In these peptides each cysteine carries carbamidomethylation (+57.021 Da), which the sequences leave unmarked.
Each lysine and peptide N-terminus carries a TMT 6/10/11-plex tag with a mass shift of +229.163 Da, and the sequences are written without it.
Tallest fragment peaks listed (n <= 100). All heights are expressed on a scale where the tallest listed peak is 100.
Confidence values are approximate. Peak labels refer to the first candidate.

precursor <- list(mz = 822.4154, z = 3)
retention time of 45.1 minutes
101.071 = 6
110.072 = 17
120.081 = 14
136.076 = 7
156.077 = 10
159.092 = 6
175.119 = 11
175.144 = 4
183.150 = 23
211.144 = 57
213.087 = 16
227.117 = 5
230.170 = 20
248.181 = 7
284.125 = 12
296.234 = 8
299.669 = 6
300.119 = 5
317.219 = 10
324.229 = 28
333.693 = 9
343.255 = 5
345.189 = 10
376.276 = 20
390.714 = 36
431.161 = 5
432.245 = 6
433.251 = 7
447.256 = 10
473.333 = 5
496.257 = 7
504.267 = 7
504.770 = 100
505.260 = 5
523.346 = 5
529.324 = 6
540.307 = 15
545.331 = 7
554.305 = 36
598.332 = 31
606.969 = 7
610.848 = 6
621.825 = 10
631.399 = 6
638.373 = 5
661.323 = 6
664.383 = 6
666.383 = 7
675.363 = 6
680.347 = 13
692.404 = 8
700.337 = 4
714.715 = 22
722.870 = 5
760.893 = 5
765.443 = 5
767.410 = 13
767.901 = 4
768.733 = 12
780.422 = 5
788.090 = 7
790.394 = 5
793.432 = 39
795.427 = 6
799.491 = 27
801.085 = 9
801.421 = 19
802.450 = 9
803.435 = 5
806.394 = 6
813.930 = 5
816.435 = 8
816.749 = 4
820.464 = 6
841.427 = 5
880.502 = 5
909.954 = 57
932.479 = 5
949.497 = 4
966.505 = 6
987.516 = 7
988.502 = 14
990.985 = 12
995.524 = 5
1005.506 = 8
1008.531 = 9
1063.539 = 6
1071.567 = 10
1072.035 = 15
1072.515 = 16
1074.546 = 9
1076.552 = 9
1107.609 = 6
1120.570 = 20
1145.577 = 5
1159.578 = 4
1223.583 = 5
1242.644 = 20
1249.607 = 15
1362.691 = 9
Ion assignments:
imm(H): 110.072
imm(Y): 136.076
imm(W): 159.092
y1+: 175.119
cleaved tag: 230.170
y10++: 621.825
y5+: 664.383
b4+: 680.347
b5+: 793.432
prec-NH3+++: 816.749
y7+: 987.516
b7+: 1005.506
y8+: 1074.546
b8+: 1076.552
y9+: 1145.577
b9-CH4SO+: 1159.578
b9+: 1223.583
y10+: 1242.644
Assignment: ETYGLPDAM[Oxidation]PASWHNLVYR
Confidence in the match: high
Not ruled out: none
Mods: oxidation on M9
Molecular formula: C109[13C]4H166N27[15N]O32S
Monoisotopic mass: 2464.2048 Da
Precursor mass error: +7.9 ppm
Explained intensity: 17%
Cleavages seen: 10 of 18
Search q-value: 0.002
Source protein: Sphingomyelin phosphodiesterase (Smpd1, Q5XIA6)
Protein positions: 539-557
Observed mass: 2464.224 Da

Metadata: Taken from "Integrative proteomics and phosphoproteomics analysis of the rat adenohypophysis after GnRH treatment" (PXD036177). Species sampled: Rattus norvegicus. Sample conditions: material: adenohypophysis; multiplexed conditions: negative control and GnRH (gonadorelin) treated. The protease used was trypsin. The instrument was Q Exactive HF, and the fragmentation method was HCD.